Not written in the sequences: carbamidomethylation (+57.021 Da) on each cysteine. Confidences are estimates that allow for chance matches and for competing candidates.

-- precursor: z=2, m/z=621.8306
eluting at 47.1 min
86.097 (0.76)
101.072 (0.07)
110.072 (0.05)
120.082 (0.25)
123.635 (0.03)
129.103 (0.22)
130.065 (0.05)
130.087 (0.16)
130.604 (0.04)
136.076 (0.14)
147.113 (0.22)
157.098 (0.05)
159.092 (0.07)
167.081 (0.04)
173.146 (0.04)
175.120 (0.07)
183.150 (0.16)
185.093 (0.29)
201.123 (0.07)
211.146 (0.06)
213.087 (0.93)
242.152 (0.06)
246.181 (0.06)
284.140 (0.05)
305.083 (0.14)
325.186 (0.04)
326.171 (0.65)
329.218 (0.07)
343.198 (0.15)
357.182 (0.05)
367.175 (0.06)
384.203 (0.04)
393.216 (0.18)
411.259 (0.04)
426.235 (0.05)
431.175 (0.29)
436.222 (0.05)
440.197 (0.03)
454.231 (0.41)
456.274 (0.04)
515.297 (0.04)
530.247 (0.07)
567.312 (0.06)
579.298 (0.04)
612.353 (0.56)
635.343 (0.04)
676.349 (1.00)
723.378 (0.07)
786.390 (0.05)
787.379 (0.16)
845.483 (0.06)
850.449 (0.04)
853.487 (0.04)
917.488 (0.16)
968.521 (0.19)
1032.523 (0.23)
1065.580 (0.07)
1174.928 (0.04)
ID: IPDLQPWM(ox)VK 0.99
Elemental formula: C58H91N13O15S; Monoisotopic mass: 1241.6478 Da; Precursor error: -1.0 ppm; Share of listed intensity explained: 80%; Bonds covered: 7 of 9; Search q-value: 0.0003; Source protein: HpcH/HpaI aldolase/citrate lyase domain-containing protein (SMACR_02816, A0A8S9A1U6); Position in protein: 122-131
Labelled peaks: 86.097 is imm(L/I), 101.072 is imm(Q), 129.103 is y1-H2O, 130.087 is y1-NH3, 147.113 is y1, 159.092 is imm(W), 183.150 is a2, 185.093 is internal-PD-CO, 211.146 is b2, 213.087 is internal-PD, 242.152 is internal-LQ, 246.181 is y2, 284.140 is internal-PW, 326.171 is b3, 329.218 is y3-CH4SO, 393.216 is y3, 431.175 is internal-PWM(ox), 454.231 is internal-PDLQ, 515.297 is y4-CH4SO, 530.247 is internal-PWM(ox)V, 567.312 is b5, 579.298 is y4, 612.353 is y5-CH4SO, 676.349 is y5, 787.379 is y6-NH3, 850.449 is b7, 917.488 is y7, 968.521 is y8-CH4SO, 1032.523 is y8, 1065.580 is y9-CH4SO

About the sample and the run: Taxon: Sordaria macrospora. Conditions of this sample: genotype: wild type; medium: SWG medium. Digestion was done with trypsin. Precursors were fragmented using HCD; instrument: Q Exactive HF.